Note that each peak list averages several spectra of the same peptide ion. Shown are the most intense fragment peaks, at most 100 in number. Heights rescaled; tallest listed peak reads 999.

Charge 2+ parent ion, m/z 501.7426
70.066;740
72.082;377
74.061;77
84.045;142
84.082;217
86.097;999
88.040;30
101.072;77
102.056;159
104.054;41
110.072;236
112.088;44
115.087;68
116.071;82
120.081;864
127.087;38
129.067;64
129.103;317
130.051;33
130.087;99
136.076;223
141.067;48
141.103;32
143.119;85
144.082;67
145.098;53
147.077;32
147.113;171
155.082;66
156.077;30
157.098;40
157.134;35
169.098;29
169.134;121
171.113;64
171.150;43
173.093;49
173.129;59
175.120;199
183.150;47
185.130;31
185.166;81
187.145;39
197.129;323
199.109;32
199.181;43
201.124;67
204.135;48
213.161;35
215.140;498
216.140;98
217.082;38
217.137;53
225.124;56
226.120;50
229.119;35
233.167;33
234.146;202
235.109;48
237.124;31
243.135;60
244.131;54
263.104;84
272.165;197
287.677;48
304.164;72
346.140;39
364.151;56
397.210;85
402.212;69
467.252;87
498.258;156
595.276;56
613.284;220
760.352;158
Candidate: ELFDTYSK
P(correct): 99%
Close rivals: none
Modifications: none | Chemical formula: C46H67N9O16 | Monoisotopic mass: 1001.4706 Da | Intensity explained: 54% | Bond coverage: 6 of 7 | Protein: UPF0313 protein YgiQ (ygiQ, Q46861) | Residues the ladder does not order: E1-L2
Identified fragments: 86.097 -> Imm-L/I; 120.081 -> Imm-F; 215.140 -> a2; 129.103 -> y1-H2O; 136.076 -> Imm-Y; 613.284 -> y5; 84.082 -> Imm-K-NH3; 234.146 -> y2; 147.113 -> y1; 102.056 -> a1; 760.352 -> y6; 498.258 -> y4; 84.045 -> Imm-E-H2O; 130.087 -> y1-NH3; 216.140 -> a2 isotope; 397.210 -> y3; 263.104 -> int. FD; 74.061 -> Imm-T; 243.135 -> b2; 225.124 -> b2-H2O; 364.151 -> int. FDT; 595.276 -> y5-H2O; 235.109 -> int. FD-CO; 346.140 -> int. FDT-H2O; 217.082 -> int. DT; 88.040 -> Imm-D

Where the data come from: In terms of species, the sample is from Escherichia coli. Ion dissociation was performed by HCD.